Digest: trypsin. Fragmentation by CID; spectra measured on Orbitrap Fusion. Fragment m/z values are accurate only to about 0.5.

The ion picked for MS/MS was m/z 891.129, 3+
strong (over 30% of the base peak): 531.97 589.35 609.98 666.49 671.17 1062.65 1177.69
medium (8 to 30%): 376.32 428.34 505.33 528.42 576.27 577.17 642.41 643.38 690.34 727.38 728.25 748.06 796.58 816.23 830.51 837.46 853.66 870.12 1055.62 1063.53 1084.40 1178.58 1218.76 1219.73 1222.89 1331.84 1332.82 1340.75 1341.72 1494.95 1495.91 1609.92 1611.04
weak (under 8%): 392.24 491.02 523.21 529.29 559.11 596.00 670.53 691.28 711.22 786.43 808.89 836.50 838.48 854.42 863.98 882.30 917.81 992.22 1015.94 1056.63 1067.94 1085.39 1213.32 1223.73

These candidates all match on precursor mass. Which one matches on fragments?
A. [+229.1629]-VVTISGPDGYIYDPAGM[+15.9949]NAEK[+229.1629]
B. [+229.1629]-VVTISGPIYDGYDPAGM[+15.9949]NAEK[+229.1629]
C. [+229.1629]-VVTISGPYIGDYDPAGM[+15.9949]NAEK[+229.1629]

A, that is, [+229.1629]-VVTISGPDGYIYDPAGM[+15.9949]NAEK[+229.1629]. Matched b and y ion counts: 23 for A, 20 for B and 20 for C.

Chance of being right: 99%
Annotation:
  376.32 y1
  428.34 b2
  505.33 y2
  528.42 b9++
  531.97 y8++
  576.27 y3
  589.35 y9++
  609.98 b10++
  642.41 b4
  643.38 b4 isotope
  666.49 b11++
  671.17 y10++
  690.34 y4
  691.28 y4 isotope
  727.38 y11++
  748.06 b12++
  786.43 b6
  796.58 b13-H2O++
  808.89 y12++
  837.46 y5
  838.48 y5 isotope
  1015.94 y17++
  1055.62 b9
  1056.63 b9 isotope
  1062.65 y8
  1063.53 y8 isotope
  1084.40 b19++
  1177.69 y9
  1178.58 y9 isotope
  1218.76 b10
  1219.73 b10 isotope
  1331.84 b11
  1332.82 b11 isotope
  1340.75 y10
  1341.72 y10 isotope
  1494.95 b12
  1609.92 b13
  1611.04 b13 isotope